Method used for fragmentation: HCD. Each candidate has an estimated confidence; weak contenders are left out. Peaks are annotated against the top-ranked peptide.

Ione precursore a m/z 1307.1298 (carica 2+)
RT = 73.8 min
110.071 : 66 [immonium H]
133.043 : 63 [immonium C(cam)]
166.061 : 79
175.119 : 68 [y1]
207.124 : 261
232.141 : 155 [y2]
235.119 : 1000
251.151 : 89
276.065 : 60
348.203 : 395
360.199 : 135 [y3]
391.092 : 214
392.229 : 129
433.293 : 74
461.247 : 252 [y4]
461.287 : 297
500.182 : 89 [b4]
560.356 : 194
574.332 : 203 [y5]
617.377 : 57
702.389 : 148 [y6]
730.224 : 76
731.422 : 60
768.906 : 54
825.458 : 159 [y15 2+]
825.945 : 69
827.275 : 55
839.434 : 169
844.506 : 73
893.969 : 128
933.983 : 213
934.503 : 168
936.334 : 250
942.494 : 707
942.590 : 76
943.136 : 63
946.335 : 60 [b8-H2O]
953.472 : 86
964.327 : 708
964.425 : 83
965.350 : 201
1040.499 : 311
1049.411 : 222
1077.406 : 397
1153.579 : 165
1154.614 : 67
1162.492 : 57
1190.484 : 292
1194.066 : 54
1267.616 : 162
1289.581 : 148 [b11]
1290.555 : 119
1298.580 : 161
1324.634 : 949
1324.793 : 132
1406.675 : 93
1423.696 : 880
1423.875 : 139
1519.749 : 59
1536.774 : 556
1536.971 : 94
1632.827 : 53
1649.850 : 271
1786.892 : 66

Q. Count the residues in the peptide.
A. The peptide has 23 residues.

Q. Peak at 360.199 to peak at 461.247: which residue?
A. Measured gap 101.048 versus residue mass 101.048: a match to threonine (T).

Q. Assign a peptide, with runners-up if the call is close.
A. {"(pyro)-QDIC(cam)DDPHLIVGNISNHQLTQGR": "99%"}

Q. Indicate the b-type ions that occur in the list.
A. b4 and b11.

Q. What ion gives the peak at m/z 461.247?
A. m/z 461.247 corresponds to y4, i.e. the last 4 residues (TQGR), charge 1+.

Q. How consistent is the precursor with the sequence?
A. The m/z should be 1307.1274 in theory, so the error is +1.9 ppm.